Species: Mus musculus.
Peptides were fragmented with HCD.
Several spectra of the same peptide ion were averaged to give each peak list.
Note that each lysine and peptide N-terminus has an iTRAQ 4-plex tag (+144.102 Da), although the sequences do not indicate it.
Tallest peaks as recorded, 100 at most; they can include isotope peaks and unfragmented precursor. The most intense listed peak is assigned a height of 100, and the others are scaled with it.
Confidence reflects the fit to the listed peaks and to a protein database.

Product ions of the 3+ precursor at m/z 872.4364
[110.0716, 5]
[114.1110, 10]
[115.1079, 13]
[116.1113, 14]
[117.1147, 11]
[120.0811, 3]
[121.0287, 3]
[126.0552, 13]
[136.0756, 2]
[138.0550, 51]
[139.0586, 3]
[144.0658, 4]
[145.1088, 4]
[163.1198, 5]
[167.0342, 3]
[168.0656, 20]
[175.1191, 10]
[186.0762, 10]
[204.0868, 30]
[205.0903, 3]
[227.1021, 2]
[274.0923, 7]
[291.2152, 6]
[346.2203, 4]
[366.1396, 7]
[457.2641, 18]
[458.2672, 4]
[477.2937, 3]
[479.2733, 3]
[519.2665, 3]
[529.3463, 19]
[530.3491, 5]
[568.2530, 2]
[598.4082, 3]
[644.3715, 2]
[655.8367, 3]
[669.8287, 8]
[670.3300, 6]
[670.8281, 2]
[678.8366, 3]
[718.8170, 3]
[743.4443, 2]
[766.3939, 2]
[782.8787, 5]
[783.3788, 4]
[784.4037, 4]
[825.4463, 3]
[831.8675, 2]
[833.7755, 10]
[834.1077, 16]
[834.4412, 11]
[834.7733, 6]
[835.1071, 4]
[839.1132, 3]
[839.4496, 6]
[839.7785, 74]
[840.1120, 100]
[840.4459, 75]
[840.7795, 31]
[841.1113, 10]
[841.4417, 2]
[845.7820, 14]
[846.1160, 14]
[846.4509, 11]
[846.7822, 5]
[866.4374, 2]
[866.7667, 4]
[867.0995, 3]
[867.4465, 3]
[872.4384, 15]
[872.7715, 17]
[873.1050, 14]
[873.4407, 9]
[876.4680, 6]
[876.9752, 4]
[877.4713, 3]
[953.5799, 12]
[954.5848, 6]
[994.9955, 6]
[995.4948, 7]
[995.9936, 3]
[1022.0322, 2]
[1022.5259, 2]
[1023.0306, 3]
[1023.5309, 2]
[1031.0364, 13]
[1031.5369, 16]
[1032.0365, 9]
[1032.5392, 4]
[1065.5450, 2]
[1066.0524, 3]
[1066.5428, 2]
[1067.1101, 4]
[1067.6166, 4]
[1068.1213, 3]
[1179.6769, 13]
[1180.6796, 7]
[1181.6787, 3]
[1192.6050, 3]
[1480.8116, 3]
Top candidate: SRS[Phospho]PPDRDATEPEPLVDQLIR (0.98)
Modified residues: phosphorylation on S3
Theoretical neutral mass: 2614.2874 Da
Matched intensity: 66%
Protein's organism: Mus musculus
Peak assignments: reporter ion at 114.1110; reporter ion at 115.1079; reporter ion at 116.1113; reporter ion at 117.1147; intact tag at 145.1088; y1 at 175.1191; internal-EP at 227.1021; b3-H3PO4 at 457.2641; b3-H3PO4 M+1 at 458.2672; y8^2 at 477.2937; b8-H3PO4^2 at 519.2665; y4 at 529.3463; y4 M+1 at 530.3491; b8^2 at 568.2530; y5 at 644.3715; b11-H3PO4^2 at 669.8287; b11-H3PO4^2 M+1 at 670.3300; b11-H3PO4^2 M+2 at 670.8281; b11^2 at 718.8170; y6 at 743.4443; b6-H3PO4 at 766.3939; b13-H3PO4^2 at 782.8787; b13-H3PO4^2 M+1 at 783.3788; b13^2 at 831.8675; precursor-H3PO4^3 at 839.7785; precursor-H3PO4^3 M+1 at 840.1120; precursor-H3PO4^3 M+2 at 840.4459; precursor-H3PO4^3 M+3 at 840.7795; precursor-H2O^3 at 866.4374; precursor-H2O^3 M+1 at 866.7667; precursor-H2O^3 M+2 at 867.0995; precursor-H2O^3 M+3 at 867.4465; precursor^3 at 872.4384; precursor^3 M+1 at 872.7715; precursor^3 M+2 at 873.1050; precursor^3 M+3 at 873.4407; y15^2 at 876.4680; y15^2 M+1 at 876.9752; y15^2 M+2 at 877.4713; y8 at 953.5799; y8 M+1 at 954.5848; b17-H3PO4^2 at 994.9955; b17-H3PO4^2 M+1 at 995.4948; b17-H3PO4^2 M+2 at 995.9936; y18-H2O^2 at 1022.0322; y18-H2O^2 M+1 at 1022.5259; y18-H2O^2 M+2 at 1023.0306; y18-H2O^2 M+3 at 1023.5309; y18^2 at 1031.0364; y18^2 M+1 at 1031.5369; y18^2 M+2 at 1032.0365; y18^2 M+3 at 1032.5392; y19-H3PO4^2 at 1065.5450; y19-H3PO4^2 M+1 at 1066.0524; y19-H3PO4^2 M+2 at 1066.5428; y10 at 1179.6769; y10 M+1 at 1180.6796; y10 M+2 at 1181.6787; y13 at 1480.8116